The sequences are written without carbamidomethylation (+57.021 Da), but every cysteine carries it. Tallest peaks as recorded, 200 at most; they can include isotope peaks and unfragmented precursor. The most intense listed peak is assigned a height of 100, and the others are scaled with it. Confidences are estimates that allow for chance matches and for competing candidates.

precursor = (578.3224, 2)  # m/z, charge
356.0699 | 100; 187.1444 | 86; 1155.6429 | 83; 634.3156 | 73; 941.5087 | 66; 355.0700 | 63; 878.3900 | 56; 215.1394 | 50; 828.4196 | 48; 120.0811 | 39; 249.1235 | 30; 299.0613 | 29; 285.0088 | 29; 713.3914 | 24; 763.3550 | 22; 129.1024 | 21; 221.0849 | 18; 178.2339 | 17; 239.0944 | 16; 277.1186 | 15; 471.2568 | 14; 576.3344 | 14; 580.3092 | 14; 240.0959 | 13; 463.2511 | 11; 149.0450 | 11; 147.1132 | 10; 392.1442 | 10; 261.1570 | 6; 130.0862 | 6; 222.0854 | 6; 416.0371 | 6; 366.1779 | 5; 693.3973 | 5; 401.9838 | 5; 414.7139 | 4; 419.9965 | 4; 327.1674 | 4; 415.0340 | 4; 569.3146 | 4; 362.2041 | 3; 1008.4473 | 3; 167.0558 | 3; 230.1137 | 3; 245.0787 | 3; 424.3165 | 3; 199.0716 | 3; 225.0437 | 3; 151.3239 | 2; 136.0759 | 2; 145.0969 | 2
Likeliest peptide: TLIN[+0.9840]HLTTNK
Certainty: near certain
Mass error: +0.6 ppm
Matched intensity: 44%
Bond coverage: 8 of 9
Observed mass: 1154.630 Da
Order not fixed by the main ion series: T1-L2
Fragment ions:
129.1024 y1-H2O
130.0862 y1-NH3
147.1132 y1
187.1444 a2
215.1394 b2
261.1570 y2
362.2041 y3
366.1779 IN[+0.9840]H internal
414.7139 y7²⁺
463.2511 y4
471.2568 y8²⁺
569.3146 precursor-H2O²⁺
576.3344 y5
580.3092 b5
693.3973 b6
713.3914 y6
828.4196 y7
941.5087 y8
1155.6429 precursor

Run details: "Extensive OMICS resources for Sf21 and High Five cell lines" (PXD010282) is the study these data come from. The study covers Spodoptera frugiperda and Trichoplusia ni. Conditions of this sample: strain: High Five; material: cells; extract: tryptic peptides, high pH reversed-phase prefractionated; method: MaxQuant Andromeda peak list, HCD FTMS. Digest: trypsin. The software merged each recognised isotope cluster into one peak at charge 1.